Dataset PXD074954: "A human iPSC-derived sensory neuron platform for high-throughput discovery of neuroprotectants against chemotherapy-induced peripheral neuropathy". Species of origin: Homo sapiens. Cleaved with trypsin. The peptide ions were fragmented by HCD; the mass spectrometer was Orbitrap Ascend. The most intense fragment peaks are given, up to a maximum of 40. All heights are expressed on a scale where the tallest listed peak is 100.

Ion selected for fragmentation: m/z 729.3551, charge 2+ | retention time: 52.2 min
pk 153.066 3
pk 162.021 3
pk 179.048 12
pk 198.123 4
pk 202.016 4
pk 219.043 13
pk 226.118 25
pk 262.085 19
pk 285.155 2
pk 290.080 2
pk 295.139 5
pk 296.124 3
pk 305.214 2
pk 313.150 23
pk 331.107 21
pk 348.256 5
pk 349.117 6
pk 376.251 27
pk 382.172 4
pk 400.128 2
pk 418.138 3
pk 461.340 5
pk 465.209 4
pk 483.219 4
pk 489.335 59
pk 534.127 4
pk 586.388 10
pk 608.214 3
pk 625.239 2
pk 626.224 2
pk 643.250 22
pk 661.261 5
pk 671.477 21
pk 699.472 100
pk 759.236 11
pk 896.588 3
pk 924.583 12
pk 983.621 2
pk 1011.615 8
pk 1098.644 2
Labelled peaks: 179.048: y(1) +C[Carbamidomethyl], 534.127: y(4) +SST[Phospho], 759.236: y(6) +PQ, 376.251: b(1) +[TMTpro]-A, 489.335: b(2) +L, 586.388: b(3) +P, 699.472: b(4) +L, 924.583: b(6) +PQ, 1011.615: b(7) +S, 1098.644: b(8) +S, 262.085: y(2)-H3PO4, 349.117: y(3)-H3PO4, 661.261: y(6)-H3PO4, 348.256: a(1), 461.340: a(2), 671.477: a(4), 896.588: a(6), 983.621: a(7), 198.123: internal PQ-CO, 226.118: internal PQ, 295.139: internal PQS-H2O, 313.150: internal PQS, 305.214: intact tag
Best match: [TMTpro]-ALPLPQSST[Phospho]C[Carbamidomethyl], 95%
Precursor mass error: -0.1 ppm
Measured neutral mass: 1456.696 Da